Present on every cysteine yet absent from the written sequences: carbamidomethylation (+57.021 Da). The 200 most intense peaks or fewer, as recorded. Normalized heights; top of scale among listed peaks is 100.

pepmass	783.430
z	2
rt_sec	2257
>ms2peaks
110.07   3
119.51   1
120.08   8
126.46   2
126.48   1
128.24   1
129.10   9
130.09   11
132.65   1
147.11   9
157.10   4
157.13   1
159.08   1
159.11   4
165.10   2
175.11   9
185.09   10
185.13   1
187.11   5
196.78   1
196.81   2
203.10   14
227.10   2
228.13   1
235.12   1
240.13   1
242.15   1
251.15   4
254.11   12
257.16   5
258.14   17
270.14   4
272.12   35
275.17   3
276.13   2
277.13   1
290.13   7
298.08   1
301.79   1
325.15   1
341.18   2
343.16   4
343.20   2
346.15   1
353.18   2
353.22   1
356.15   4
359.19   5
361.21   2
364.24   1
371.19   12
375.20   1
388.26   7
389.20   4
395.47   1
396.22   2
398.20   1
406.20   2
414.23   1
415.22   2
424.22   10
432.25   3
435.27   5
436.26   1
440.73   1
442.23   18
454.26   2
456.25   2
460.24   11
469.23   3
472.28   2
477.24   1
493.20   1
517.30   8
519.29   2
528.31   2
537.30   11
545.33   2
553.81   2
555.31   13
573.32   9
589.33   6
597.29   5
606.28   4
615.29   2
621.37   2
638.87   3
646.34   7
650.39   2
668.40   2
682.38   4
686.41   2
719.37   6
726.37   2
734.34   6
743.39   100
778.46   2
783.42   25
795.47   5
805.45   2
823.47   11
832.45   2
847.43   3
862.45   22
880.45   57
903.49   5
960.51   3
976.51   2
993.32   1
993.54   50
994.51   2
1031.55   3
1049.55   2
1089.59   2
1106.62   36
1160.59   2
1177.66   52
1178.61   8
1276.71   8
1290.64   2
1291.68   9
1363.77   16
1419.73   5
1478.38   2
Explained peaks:
mz,ion
147.11,y1 +K
275.17,y2 +Q
388.26,y3 +L
517.30,y4 +E
646.34,y5 +E
743.39,y6 +P
880.45,y7 +H
440.73,y7^2+
993.54,y8 +I
1106.62,y9 +I
553.81,y9^2+
1177.66,y10 +A
589.33,y10^2+
1276.71,y11 +V
638.87,y11^2+
1363.77,y12 +S
682.38,y12^2+
203.10,b2 +TT
290.13,b3 +S
389.20,b4 +V
460.24,b5 +A
573.32,b6 +I
686.41,b7 +I
823.47,b8 +H
1049.55,b10 +PE
1178.61,b11 +E
1291.68,b12 +L
1419.73,b13 +Q
129.10,y1-18
130.09,y1-17
257.16,y2-18
258.14,y2-17
726.37,y6-17
862.45,y7-18
976.51,y8-17
1089.59,y9-17
185.09,b2-18
272.12,b3-18
371.19,b4-18
442.23,b5-18
555.31,b6-18
668.40,b7-18
805.45,b8-18
1031.55,b10-18
1160.59,b11-18
175.11,a2
432.25,a5
545.33,a6
795.47,a8
159.11,SV-28 internal
187.11,SV internal
227.10,PE internal
235.12,HP internal
242.15,LQ internal
251.15,IH internal
356.15,PEE internal
359.19,TSVA internal
364.24,IIH internal
435.27,AIIH internal
469.23,PEEL internal
493.20,HPEE internal
597.29,PEELQ internal
110.07,immonium H
Candidate: TTSVAIIHPEELQK - almost certain
Modifications: none
Share of listed intensity explained: 79%
Bonds covered: 12 of 13
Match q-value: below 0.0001
Organism: Sordaria macrospora
Residues the ladder does not order: none

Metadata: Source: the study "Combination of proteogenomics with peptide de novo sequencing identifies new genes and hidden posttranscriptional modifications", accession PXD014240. Sample from Sordaria macrospora. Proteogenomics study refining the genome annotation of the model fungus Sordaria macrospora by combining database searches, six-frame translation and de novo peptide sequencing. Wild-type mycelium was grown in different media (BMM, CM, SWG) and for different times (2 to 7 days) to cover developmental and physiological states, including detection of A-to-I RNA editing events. Recorded for this sample: strain: R19027 (wild type); genotype: wild type; genome: PRJNA391581; material: mycelium; time: 7 days; medium: BMM liquid medium; method: trypsin digestion, pH 8. Cleavage enzyme: trypsin.